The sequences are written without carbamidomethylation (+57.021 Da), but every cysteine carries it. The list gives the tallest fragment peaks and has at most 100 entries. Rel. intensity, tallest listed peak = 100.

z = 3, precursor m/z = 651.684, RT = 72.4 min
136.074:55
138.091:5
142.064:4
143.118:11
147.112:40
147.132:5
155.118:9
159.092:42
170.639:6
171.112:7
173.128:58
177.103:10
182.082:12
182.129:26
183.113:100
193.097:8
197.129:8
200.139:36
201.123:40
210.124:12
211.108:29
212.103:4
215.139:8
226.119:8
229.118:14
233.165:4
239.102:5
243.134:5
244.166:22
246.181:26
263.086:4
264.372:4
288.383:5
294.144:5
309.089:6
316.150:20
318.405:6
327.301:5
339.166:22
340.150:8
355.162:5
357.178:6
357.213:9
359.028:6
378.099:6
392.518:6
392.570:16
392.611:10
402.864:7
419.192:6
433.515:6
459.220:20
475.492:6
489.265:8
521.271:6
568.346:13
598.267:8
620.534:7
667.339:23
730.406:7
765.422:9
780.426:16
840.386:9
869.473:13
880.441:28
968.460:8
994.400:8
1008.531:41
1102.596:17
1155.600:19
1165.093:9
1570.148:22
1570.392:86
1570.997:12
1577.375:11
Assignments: 136.074: immonium Y | 1008.531: y8 | 147.112: y1 | 200.139: a2 | 211.108: b2-NH3 | 880.441: y7 | 246.181: y2 | 667.339: b6-H2O | 339.166: b3-H2O | 1155.600: y9 | 780.426: b7-H2O | 210.124: b2-H2O | 765.422: y6 | 357.213: y3-H2O | 489.265: y4 | 340.150: b3-NH3 | 357.178: b3
Rank 1: QVEVTQLFKDIYNEVK (confidence 99%)
Modified residues: none | Formula: C89H141N21O28 | Explained intensity: 32% | Bonds covered: 8 of 15 | Protein match: Antigen Sm21.7 (SM21.7, P32070) | Protein positions: 107-122 | Protein's organism: Schistosoma mansoni | Residues whose order the peaks leave open: Q1-E3, V4-L7, I11-Y12, N13-E14

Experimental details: Source organism: Schistosoma mansoni. Sample details: material: esophageal fragment; time: adult, 45 days after mouse infection. Proteolysis was carried out with trypsin.